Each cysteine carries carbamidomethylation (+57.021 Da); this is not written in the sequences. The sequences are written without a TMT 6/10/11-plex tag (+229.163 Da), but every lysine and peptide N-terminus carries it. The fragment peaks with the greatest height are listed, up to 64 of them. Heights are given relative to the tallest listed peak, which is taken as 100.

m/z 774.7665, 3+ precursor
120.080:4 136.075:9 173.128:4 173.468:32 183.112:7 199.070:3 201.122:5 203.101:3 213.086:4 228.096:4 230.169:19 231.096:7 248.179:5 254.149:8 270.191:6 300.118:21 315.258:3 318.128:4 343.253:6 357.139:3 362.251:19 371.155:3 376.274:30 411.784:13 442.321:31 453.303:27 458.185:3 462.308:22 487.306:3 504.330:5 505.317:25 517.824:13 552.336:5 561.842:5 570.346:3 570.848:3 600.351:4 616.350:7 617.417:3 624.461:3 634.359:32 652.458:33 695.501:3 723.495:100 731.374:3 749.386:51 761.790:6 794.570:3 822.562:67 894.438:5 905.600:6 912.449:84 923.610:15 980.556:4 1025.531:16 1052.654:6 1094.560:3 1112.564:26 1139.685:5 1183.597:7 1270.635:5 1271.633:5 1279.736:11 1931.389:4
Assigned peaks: 376.274 y1+ +K | 505.317 y2+ +E | 634.359 y3+ +E | 749.386 y4+ +D | 912.449 y5+ +Y | 1025.531 y6+ +L | 1112.564 y7+ +S | 1183.597 y8+ +A | 1270.635 y9+ +S | 343.253 b1+ +I | 442.321 b2+ +V | 652.458 b4+ +PL | 723.495 b5+ +A | 822.562 b6+ +V | 923.610 b7+ +T | 1052.654 b8+ +E | 1139.685 b9+ +S | 487.306 y2-H2O+ | 616.350 y3-H2O+ | 731.374 y4-H2O+ | 894.438 y5-H2O+ | 1094.560 y7-H2O+ | 905.600 b7-H2O+ | 1279.736 b11-H2O+ | 315.258 a1+ | 624.461 a4+ | 695.501 a5+ | 794.570 a6+ | 173.128 VT-CO internal | 183.112 VT-H2O internal | 201.122 VT internal | 203.101 TE-CO internal | 213.086 TE-H2O internal | 231.096 TE internal | 300.118 TES-H2O internal | 318.128 TES internal | 136.075 Y immonium | 230.169 tag ion | 1271.633 y9+ iso1
Proposed peptides:
1. IVPLAVTESASLYDEEK | confident, 99%
Calculated monoisotopic mass: 2321.2772 Da | Matched intensity: 77% | Bonds covered: 15 of 16 | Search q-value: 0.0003 | From protein: BRO domain-containing protein 1 (CTHT_0034070, G0S639) | Position in protein: 375-391 | Taxon: Chaetomium thermophilum | Precursor neutral mass: 2321.278 Da | Order not shown by the fragments: P3-L4

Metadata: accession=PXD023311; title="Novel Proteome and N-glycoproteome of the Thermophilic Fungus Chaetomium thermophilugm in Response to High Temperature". Species sampled: Thermochaetoides thermophila. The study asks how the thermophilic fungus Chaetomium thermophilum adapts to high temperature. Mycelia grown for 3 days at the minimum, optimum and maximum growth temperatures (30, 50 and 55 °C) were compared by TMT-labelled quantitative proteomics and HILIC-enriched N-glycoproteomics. Experimental condition: strain: CGMCC 3.17990; material: mycelium; medium: CCM medium; time: 3 days growth; temperature: 30, 50 and 55 °C mixed in one TMT set; fraction: 12. enzyme=trypsin. Acquisition details: instrument Q Exactive Plus, fragmentation HCD.